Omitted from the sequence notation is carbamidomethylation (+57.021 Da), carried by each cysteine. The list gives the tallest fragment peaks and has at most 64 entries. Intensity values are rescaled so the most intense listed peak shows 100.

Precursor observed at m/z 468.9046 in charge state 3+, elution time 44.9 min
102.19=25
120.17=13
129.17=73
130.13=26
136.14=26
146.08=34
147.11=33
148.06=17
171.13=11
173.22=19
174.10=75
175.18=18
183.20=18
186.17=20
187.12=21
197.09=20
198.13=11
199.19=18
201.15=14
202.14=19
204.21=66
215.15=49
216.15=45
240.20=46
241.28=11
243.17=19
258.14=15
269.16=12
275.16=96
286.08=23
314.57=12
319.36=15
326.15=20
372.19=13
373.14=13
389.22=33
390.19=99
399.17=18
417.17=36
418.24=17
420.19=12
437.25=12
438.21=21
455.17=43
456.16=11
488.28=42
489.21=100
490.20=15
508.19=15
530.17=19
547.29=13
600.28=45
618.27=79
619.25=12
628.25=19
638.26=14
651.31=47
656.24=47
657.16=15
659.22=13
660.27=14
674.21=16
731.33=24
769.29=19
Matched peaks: 147.11 (y1 +K); 204.21 (y2 +G); 275.16 (y3 +A); 390.19 (y4 +D); 489.21 (y5 +V); 618.27 (y6 +E); 731.33 (y7 +L); 638.26 (y11^2+); 258.14 (b2 +EK); 508.19 (b8^2+); 187.12 (y2-17); 372.19 (y4-18); 373.14 (y4-17); 438.21 (b4-18); 490.20 (y5 M+1); 619.25 (y6 M+1)
Proposed sequence: EKPTW[Dioxidation]LEVDAGK
Posterior probability: 90%
Elemental formula: C62H97N15O22; Precursor error: -0.9 ppm; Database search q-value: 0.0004; Order taken from the database: P3-W5

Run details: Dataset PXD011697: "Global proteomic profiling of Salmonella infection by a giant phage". The sample material stems from Salmonella phage SPN3US. Recorded for this sample: material: cells; medium: M9CA medium with glucose. The peptides result from digestion with trypsin. Source instrument: Orbitrap Fusion Lumos. MS2 resolution: low (0.5 m/z tolerance).